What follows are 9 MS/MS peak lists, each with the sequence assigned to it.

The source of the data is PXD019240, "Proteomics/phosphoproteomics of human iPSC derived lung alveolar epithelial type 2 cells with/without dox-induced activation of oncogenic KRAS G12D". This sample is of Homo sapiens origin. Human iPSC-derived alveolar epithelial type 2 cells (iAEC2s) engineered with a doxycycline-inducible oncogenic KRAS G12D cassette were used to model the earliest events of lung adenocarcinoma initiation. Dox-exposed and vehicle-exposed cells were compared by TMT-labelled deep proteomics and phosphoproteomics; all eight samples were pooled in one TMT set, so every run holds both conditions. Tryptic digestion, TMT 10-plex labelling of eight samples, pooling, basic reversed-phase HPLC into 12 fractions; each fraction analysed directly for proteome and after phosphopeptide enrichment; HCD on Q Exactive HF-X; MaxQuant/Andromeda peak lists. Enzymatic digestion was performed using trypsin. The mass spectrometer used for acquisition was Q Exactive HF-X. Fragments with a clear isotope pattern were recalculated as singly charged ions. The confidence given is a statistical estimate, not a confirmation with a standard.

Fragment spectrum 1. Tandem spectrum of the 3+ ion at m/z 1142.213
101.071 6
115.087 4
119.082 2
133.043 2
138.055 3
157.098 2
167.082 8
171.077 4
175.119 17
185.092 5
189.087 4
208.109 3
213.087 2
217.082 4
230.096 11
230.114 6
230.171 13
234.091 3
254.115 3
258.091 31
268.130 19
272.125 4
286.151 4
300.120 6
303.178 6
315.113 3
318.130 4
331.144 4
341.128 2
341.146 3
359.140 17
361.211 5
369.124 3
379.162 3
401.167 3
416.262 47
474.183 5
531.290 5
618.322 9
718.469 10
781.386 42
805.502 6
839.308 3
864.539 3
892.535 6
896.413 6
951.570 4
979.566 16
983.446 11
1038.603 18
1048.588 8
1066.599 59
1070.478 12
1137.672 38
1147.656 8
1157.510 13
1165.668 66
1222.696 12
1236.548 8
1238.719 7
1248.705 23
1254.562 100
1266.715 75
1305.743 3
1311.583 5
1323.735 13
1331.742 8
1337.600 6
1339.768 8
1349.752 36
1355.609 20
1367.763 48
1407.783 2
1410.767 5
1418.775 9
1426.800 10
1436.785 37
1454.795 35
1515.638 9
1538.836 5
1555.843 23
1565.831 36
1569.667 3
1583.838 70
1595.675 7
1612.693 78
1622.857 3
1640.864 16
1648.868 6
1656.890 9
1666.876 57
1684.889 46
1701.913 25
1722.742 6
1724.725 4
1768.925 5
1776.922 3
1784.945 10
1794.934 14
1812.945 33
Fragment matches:
101.071	imm(Q)
133.043	imm(C(cam))
157.098	PS-CO internal
167.082	PS-H2O internal
171.077	TS-H2O internal
175.119	y1+
185.092	PS internal
189.087	TS internal
217.082	SE internal
230.096	PC[+57.0215]-CO internal
230.114	TQ internal
230.171	cleaved tag
254.115	PSS-H2O internal
258.091	PC[+57.0215] internal
272.125	PSS internal
286.151	y2-NH3+
300.120	TSE-H2O internal
303.178	y2+
318.130	TSE internal
341.128	PC[+57.0215]T-H2O internal
359.140	PC[+57.0215]T internal
361.211	b1+
416.262	y3+
474.183	PSSSD internal
531.290	y4+
618.322	y5+
718.469	b2+
781.386	y6+
805.502	b3+
864.539	a4+
892.535	b4+
896.413	y7+
951.570	a5+
979.566	b5+
983.446	y8+
1038.603	a6+
1048.588	b6-H2O+
1066.599	b6+
1070.478	y9+
1137.672	a7+
1147.656	b7-H2O+
1157.510	y10+
1165.668	b7+
1236.548	y11-H2O+
1238.719	a8+
1248.705	b8-H2O+
1254.562	y11+
1266.715	b8+
1337.600	y12-H2O+
1339.768	a9+
1349.752	b9-H2O+
1355.609	y12+
1367.763	b9+
1426.800	a10+
1436.785	b10-H2O+
1454.795	b10+
1515.638	y13+
1555.843	a11+
1565.831	b11-H2O+
1583.838	b11+
1595.675	y14-NH3+
1612.693	y14+
1656.890	a12+
1666.876	b12-H2O+
1684.889	b12+
1722.742	y15-H2O+
1784.945	a13+
1794.934	b13-H2O+
1812.945	b13+
Sequence: [+229.1629]-MK[+229.1629]SSSSVTTSETQPC[+57.0215]TPSSSDYSDLQR - very high
Mods: a TMT 6/10/11-plex tag on the N-terminus, a TMT 6/10/11-plex tag on K2 and carbamidomethylation on C15 | Matched intensity: 88% | Protein match: Vasodilator-stimulated phosphoprotein (VASP, P50552) | Precursor neutral mass: 3423.617 Da

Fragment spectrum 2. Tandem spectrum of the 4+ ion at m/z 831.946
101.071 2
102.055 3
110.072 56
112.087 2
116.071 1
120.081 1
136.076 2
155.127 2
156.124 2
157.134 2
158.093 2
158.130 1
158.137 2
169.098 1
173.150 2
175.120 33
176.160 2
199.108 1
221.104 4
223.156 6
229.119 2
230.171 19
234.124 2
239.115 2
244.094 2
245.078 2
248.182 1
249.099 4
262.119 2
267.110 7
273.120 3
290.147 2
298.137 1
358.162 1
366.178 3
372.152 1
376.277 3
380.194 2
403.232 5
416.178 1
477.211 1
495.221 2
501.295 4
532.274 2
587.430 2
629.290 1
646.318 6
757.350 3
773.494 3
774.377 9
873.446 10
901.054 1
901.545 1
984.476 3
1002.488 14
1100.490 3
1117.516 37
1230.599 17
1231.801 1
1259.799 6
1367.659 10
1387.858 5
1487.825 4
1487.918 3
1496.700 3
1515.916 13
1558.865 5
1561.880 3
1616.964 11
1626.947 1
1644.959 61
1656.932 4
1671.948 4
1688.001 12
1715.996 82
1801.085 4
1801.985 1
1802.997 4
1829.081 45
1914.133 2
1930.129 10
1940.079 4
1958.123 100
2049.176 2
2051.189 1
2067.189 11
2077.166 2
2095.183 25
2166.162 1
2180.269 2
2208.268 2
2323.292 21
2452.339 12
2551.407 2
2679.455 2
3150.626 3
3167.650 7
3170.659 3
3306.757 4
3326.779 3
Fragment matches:
101.071	imm(Q)
102.055	imm(E)
110.072	imm(H)
112.087	imm(R-NH3)
158.093	y1-NH3+
175.120	y1+
229.119	ID internal
230.171	cleaved tag
239.115	EH-CO internal
244.094	NE internal
245.078	DE internal
249.099	EH-H2O internal
267.110	EH internal
273.120	y2-NH3+
290.147	y2+
358.162	IDE internal
366.178	HID internal
372.152	QNE internal
380.194	IEH internal
403.232	y3+
495.221	EHID internal
532.274	y4+
587.430	b1+
629.290	y5-NH3+
646.318	y5+
757.350	y6-NH3+
773.494	b3+
774.377	y6+
873.446	y7+
984.476	y8-H2O+
1002.488	y8+
1100.490	y9-NH3+
1117.516	y9+
1230.599	y10+
1231.801	a5+
1259.799	b5+
1367.659	y11+
1387.858	b6+
1487.918	a7+
1496.700	y12+
1515.916	b7+
1616.964	a8+
1626.947	b8-H2O+
1644.959	b8+
1688.001	a9+
1715.996	b9+
1801.085	a10+
1829.081	b10+
1930.129	a11+
1958.123	b11+
2067.189	a12+
2077.166	b12-H2O+
2095.183	b12+
2180.269	a13+
2208.268	b13+
2323.292	b14+
2452.339	b15+
2551.407	b16+
2679.455	b17+
Sequence: [+229.1629]-K[+229.1629]GEK[+229.1629]EQQEAIEHIDEVQNEIDR - very high
Mods: a TMT 6/10/11-plex tag on the N-terminus, a TMT 6/10/11-plex tag on K1 and a TMT 6/10/11-plex tag on K4 | Matched intensity: 87% | Precursor neutral mass: 3323.755 Da

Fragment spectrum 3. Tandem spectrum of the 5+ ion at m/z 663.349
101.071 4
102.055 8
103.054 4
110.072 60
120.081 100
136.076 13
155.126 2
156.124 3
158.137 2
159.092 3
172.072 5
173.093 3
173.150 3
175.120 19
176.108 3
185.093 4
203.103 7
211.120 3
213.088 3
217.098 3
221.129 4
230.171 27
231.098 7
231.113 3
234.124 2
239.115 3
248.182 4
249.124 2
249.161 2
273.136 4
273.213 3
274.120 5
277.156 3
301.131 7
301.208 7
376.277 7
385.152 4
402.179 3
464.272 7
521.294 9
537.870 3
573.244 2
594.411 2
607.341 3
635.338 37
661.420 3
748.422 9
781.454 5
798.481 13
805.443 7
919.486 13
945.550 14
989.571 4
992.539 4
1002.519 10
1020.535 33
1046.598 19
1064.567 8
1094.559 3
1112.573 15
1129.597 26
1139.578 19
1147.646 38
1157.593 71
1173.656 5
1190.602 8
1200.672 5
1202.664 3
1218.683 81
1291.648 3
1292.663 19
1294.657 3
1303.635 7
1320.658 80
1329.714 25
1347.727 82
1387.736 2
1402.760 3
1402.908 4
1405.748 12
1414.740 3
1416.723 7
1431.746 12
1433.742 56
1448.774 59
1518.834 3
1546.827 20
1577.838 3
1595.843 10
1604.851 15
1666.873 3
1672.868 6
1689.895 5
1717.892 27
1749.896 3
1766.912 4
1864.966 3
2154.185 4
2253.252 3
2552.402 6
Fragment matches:
102.055	imm(E)
110.072	imm(H)
120.081	imm(F)
136.076	imm(Y)
172.072	GN internal
173.093	AT internal
175.120	y1+
185.093	TT-H2O internal
203.103	TT internal
211.120	TH-CO internal
213.088	TE-H2O internal
221.129	FT-CO internal
230.171	cleaved tag
231.098	TE internal
231.113	FT-H2O internal
239.115	TH internal
249.124	FT internal
249.161	YL-CO internal
273.136	HY-CO internal
273.213	a1+
277.156	YL internal
301.131	HY internal
301.208	b1+
402.179	THY internal
464.272	b2+
521.294	b3+
607.341	a4+
635.338	b4+
661.420	y3+
748.422	b5+
781.454	y4-NH3+
798.481	y4+
805.443	b6+
919.486	b7+
945.550	y5+
992.539	a8+
1002.519	b8-H2O+
1020.535	b8+
1046.598	y6+
1129.597	a9+
1139.578	b9-H2O+
1147.646	y7+
1157.593	b9+
1200.672	y8-H2O+
1218.683	y8+
1292.663	a10+
1303.635	b10-NH3+
1320.658	b10+
1329.714	y9-H2O+
1347.727	y9+
1405.748	a11+
1416.723	b11-NH3+
1431.746	y10-NH3+
1433.742	b11+
1448.774	y10+
1518.834	a12+
1546.827	b12+
1577.838	y11-H2O+
1595.843	y11+
1689.895	a14+
1717.892	b14+
1749.896	y13-NH3+
1766.912	y13+
1864.966	b15+
Sequence: [+229.1629]-AYGNLGNTHYLLGNFTEATTFHK[+229.1629]ER - very high
Mods: a TMT 6/10/11-plex tag on the N-terminus and a TMT 6/10/11-plex tag on K23 | Matched intensity: 88% | Protein match: G-protein-signaling modulator 1 (GPSM1, Q86YR5) | Precursor neutral mass: 3311.709 Da

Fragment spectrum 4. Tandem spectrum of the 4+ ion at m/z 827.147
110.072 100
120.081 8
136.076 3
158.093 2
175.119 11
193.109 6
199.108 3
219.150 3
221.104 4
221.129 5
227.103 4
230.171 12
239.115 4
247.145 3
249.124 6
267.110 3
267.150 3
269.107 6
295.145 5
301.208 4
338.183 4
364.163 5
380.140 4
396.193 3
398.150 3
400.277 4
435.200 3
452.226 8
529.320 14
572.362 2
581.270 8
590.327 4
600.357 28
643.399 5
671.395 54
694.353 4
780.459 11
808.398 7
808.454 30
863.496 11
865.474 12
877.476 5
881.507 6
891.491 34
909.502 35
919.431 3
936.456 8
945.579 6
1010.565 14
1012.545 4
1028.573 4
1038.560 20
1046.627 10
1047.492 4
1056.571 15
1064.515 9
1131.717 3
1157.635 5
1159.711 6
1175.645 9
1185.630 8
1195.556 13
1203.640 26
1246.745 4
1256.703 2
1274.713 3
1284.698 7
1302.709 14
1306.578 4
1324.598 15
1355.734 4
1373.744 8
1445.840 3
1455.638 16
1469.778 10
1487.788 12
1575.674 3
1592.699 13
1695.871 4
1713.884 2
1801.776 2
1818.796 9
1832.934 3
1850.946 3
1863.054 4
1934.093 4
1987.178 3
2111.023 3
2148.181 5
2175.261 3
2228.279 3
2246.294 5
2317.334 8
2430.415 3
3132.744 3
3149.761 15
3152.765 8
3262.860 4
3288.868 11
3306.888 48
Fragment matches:
110.072	imm(H)
120.081	imm(F)
136.076	imm(Y)
158.093	y1-NH3+
175.119	y1+
199.108	PE-CO internal
219.150	FV-CO internal
221.104	HT-H2O internal
221.129	TF-CO internal
227.103	PE internal
230.171	cleaved tag
239.115	HT internal
247.145	FV internal
249.124	TF internal
267.110	EH internal
267.150	FF-CO internal
269.107	HM internal
295.145	FF internal
301.208	b1+
338.183	y2+
364.163	PEH internal
380.140	EHM-H2O internal
396.193	y6-NH3++
398.150	EHM internal
400.277	b2+
435.200	y3-NH3+
452.226	y3+
529.320	b3+
572.362	a4+
581.270	y4+
600.357	b4+
643.399	a5+
671.395	b5+
694.353	y5+
780.459	a6+
808.398	y6+
808.454	b6+
881.507	a7+
891.491	b7-H2O+
909.502	b7+
919.431	y7-NH3+
936.456	y7+
1028.573	a8+
1038.560	b8-H2O+
1047.492	y8-NH3+
1056.571	b8+
1064.515	y8+
1175.645	a9+
1185.630	b9-H2O+
1195.556	y9+
1203.640	b9+
1274.713	a10+
1284.698	b10-H2O+
1302.709	b10+
1306.578	y10-H2O+
1324.598	y10+
1355.734	b11-H2O+
1373.744	b11+
1455.638	y11+
1469.778	b12-H2O+
1487.788	b12+
1575.674	y12-NH3+
1592.699	y12+
1695.871	b14-H2O+
1713.884	b14+
1801.776	y14-NH3+
1818.796	y14+
1832.934	b15-H2O+
1850.946	b15+
2111.023	b17+
Sequence: [+229.1629]-AVEAAHTFFVANPEHMEMQQNIENYR - very high
Mods: a TMT 6/10/11-plex tag on the N-terminus | Matched intensity: 77% | Protein match: Prolyl 3-hydroxylase 2 (P3H2, Q8IVL5) | Precursor neutral mass: 3304.559 Da

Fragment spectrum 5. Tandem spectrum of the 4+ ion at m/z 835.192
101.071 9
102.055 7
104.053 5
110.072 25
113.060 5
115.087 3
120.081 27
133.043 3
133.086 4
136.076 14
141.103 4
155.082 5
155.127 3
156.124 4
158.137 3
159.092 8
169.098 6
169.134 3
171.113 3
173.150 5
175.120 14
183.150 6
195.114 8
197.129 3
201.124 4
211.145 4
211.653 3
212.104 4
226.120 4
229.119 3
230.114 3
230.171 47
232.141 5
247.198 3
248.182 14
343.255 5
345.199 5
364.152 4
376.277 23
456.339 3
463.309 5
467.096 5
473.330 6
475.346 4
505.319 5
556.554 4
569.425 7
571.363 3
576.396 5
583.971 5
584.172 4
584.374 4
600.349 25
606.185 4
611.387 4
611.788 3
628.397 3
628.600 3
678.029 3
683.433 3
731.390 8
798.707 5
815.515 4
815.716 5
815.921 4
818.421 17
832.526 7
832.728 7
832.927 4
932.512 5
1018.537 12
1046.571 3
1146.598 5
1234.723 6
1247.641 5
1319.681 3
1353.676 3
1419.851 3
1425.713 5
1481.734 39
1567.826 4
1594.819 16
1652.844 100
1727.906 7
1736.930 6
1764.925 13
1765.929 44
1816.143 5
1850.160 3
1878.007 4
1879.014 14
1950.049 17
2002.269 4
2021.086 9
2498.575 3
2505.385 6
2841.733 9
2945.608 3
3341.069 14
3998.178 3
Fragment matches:
101.071	imm(Q)
104.053	imm(M)
110.072	imm(H)
175.120	y1+
212.104	SAA-H2O internal
230.114	SAA internal
230.171	cleaved tag
232.141	y2+
345.199	b1+
600.349	y6+
731.390	y7+
818.421	y8+
1018.537	y10+
1146.598	y11+
1247.641	y12+
1353.676	b11+
1481.734	b13+
1594.819	b14+
1736.930	a16+
1764.925	b16+
1878.007	b17+
Sequence: [+229.1629]-DSQGHGRDLSAAGIGLLAAATQSLSMPASLGR - high
Mods: a TMT 6/10/11-plex tag on the N-terminus | Matched intensity: 32% | Protein match: Matrin-3 (MATR3, P43243) | Precursor neutral mass: 3336.739 Da

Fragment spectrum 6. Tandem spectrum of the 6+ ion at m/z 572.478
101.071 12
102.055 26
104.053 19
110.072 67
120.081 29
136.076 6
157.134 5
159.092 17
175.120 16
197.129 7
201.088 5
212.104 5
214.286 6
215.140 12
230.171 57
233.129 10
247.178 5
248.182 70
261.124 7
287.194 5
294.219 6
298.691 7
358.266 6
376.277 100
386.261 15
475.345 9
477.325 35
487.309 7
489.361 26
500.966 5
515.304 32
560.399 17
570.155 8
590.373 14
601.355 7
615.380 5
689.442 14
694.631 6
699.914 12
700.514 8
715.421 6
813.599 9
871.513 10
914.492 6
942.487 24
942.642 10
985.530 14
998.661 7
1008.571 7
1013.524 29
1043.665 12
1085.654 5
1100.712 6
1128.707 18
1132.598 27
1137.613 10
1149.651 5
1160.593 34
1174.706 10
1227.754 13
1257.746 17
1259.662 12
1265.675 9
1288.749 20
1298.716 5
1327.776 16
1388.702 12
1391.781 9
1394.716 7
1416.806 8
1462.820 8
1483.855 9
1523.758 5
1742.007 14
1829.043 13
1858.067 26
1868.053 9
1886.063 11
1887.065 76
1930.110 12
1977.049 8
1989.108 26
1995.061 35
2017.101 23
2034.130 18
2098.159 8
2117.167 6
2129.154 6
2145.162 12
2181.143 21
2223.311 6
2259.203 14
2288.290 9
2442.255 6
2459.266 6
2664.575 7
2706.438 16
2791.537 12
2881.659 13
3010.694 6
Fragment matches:
101.071	imm(Q)
102.055	imm(E)
110.072	imm(H)
136.076	imm(Y)
159.092	imm(W)
230.171	cleaved tag
287.194	b1+
358.266	a2+
376.277	y1+
386.261	b2+
487.309	a3+
489.361	y2+
515.304	b3+
560.399	y3+
601.355	EGGK[+229.1629] internal
689.442	y4+
715.421	b5+
871.513	b7+
1008.571	b8+
1137.613	b9+
1265.675	b10+
1394.716	b11+
1523.758	b12+
1977.049	b15-H2O+
1995.061	b15+
2181.143	b16+
Sequence: [+229.1629]-GVEVTVGHEQEEGGK[+229.1629]WPYAGTAEAIK[+229.1629] - very high
Mods: a TMT 6/10/11-plex tag on the N-terminus, a TMT 6/10/11-plex tag on K15 and a TMT 6/10/11-plex tag on K26 | Matched intensity: 35% | Protein match: Glutamine amidotransferase-like class 1 domain-containing protein 3, mitochondrial (GATD3, P0DPI2) | Precursor neutral mass: 3428.824 Da

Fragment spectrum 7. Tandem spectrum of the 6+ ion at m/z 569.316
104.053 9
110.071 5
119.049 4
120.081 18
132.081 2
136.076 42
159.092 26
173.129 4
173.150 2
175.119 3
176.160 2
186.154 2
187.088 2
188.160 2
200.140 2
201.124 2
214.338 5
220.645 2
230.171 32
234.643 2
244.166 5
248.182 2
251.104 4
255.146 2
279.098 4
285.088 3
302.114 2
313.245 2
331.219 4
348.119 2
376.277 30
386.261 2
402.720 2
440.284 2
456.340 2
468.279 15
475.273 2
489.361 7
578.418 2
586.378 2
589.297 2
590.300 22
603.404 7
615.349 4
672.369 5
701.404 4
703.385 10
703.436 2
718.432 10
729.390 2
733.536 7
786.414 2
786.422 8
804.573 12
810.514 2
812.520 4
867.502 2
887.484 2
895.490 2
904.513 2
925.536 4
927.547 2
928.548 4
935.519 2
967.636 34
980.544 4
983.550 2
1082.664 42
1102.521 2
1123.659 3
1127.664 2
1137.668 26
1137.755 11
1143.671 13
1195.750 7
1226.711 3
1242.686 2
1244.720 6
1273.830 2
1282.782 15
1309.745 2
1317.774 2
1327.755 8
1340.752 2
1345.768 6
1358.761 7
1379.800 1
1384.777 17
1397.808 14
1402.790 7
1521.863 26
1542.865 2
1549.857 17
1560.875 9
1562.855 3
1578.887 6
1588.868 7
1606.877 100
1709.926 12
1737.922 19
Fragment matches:
104.053	imm(M)
110.071	imm(H)
120.081	imm(F)
136.076	imm(Y)
173.129	SL-CO internal
201.124	SL internal
230.171	cleaved tag
234.643	b2++
251.104	YD-CO internal
279.098	YD internal
331.219	b1+
376.277	y1+
440.284	a2+
468.279	b2+
615.349	b3+
672.369	b4+
729.390	b5+
733.536	y2+
786.414	b6+
804.573	y3+
967.636	y4+
1082.664	y5+
1143.671	b7+
1195.750	y6+
1226.711	b8-H2O+
1244.720	b8+
1282.782	y7+
1317.774	a9+
1327.755	b9-H2O+
1345.768	b9+
1379.800	y8-H2O+
1384.777	b10-H2O+
1397.808	y8+
1402.790	b10+
1521.863	a11+
1542.865	y9-H2O+
1549.857	b11+
1560.875	y9+
1578.887	a12+
1588.868	b12-H2O+
1606.877	b12+
1709.926	a13+
1737.922	b13+
Sequence: [+229.1629]-THFGGGK[+229.1629]TTGFGMIYDSLDYAK[+229.1629]K[+229.1629] - very high
Mods: a TMT 6/10/11-plex tag on the N-terminus, a TMT 6/10/11-plex tag on K7, a TMT 6/10/11-plex tag on K22 and a TMT 6/10/11-plex tag on K23 | Matched intensity: 70% | Protein match: Small ribosomal subunit protein eS24 (RPS24, P62847) | Precursor neutral mass: 3409.852 Da

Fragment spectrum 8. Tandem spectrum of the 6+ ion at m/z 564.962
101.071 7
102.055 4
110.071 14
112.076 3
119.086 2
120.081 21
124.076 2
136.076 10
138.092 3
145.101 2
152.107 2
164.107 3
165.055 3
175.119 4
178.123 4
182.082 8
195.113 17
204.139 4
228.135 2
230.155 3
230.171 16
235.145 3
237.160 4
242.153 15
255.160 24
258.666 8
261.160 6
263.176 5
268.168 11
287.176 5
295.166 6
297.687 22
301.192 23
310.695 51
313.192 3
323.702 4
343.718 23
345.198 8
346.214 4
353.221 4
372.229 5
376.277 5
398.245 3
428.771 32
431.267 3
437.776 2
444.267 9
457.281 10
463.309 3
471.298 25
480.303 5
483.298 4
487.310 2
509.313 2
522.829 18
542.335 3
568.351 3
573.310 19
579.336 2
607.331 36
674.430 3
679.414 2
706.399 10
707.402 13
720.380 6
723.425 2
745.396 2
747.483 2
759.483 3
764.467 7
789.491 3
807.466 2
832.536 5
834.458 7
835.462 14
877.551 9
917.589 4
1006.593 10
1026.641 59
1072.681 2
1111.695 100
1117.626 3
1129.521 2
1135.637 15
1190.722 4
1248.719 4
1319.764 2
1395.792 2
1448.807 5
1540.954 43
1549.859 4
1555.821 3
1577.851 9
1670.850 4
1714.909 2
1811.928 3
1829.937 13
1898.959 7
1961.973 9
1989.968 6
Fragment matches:
102.055	imm(E)
110.071	imm(H)
120.081	imm(F)
175.119	y1+
230.171	cleaved tag
345.198	b1+
573.310	b3+
720.380	b4+
764.467	y4+
877.551	y5+
1006.593	y6+
1117.626	y7-H2O+
1135.637	y7+
1190.722	b6+
1248.719	y8+
1319.764	b7+
1395.792	y9+
1448.807	b8+
1549.859	a9+
1555.821	y10+
1577.851	b9+
1670.850	y11+
1714.909	b10+
1811.928	b11-H2O+
1829.937	b11+
1961.973	a12+
1989.968	b12+
Sequence: [+229.1629]-DIDFLK[+229.1629]EEEHDC[+57.0215]FLEEIMTK[+229.1629]R - very high
Mods: a TMT 6/10/11-plex tag on the N-terminus, a TMT 6/10/11-plex tag on K6, carbamidomethylation on C12 and a TMT 6/10/11-plex tag on K20 | Matched intensity: 22% | Protein match: Inosine-5'-monophosphate dehydrogenase 2 (IMPDH2, P12268) | Precursor neutral mass: 3383.728 Da

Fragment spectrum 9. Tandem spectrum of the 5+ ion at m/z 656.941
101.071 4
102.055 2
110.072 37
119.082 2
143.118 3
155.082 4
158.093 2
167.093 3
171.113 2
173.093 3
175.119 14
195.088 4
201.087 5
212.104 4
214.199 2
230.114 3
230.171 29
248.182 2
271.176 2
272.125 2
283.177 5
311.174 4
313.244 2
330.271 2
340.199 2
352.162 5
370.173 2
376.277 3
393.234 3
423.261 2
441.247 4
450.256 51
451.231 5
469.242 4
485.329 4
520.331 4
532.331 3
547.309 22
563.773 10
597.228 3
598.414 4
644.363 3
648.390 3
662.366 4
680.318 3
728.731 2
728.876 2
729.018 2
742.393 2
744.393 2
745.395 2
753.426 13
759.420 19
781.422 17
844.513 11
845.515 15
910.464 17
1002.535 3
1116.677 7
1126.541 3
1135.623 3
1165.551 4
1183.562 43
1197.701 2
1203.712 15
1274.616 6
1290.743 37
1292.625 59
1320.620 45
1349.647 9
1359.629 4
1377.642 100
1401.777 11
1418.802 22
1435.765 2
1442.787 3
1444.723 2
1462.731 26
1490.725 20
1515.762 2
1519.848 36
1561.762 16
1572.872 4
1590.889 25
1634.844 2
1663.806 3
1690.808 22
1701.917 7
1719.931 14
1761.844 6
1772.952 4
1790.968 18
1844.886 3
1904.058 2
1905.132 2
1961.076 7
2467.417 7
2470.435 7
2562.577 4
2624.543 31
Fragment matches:
101.071	imm(Q)
102.055	imm(E)
110.072	imm(H)
143.118	GL-CO internal
155.082	GP internal
158.093	y1-NH3+
167.093	GH-CO internal
171.113	GL internal
173.093	AT internal
175.119	y1+
195.088	GH internal
201.087	AE internal
212.104	TQ-H2O internal
230.114	TQ internal
230.171	cleaved tag
271.176	y2-NH3+
272.125	AEA internal
393.234	b1+
450.256	b2+
532.331	SSK[+229.1629] internal
547.309	b3+
563.773	b8++
644.363	b4+
662.366	y6+
680.318	b11-H2O++
742.393	y7-NH3+
753.426	a5+
759.420	y7+
781.422	b5+
910.464	b6+
1116.677	y8+
1126.541	b8+
1165.551	b9-H2O+
1183.562	b9+
1203.712	y9+
1290.743	y10+
1292.625	a10+
1320.620	b10+
1349.647	a11+
1359.629	b11-H2O+
1377.642	b11+
1401.777	y11-NH3+
1418.802	y11+
1444.723	y26++
1462.731	a12+
1490.725	b12+
1519.848	y12+
1561.762	b13+
1572.872	y13-H2O+
1590.889	y13+
1690.808	b14+
1701.917	y14-H2O+
1719.931	y14+
1761.844	b15+
1772.952	y15-H2O+
1790.968	y15+
1844.886	b16-H2O+
1904.058	y16+
1961.076	y17+
Sequence: [+229.1629]-YGPPHETDGHGLAEATQSSK[+229.1629]PGSVMLR - very high
Mods: a TMT 6/10/11-plex tag on the N-terminus and a TMT 6/10/11-plex tag on K20 | Matched intensity: 83% | Protein match: Transcription factor 20 (TCF20, Q9UGU0) | Precursor neutral mass: 3279.669 Da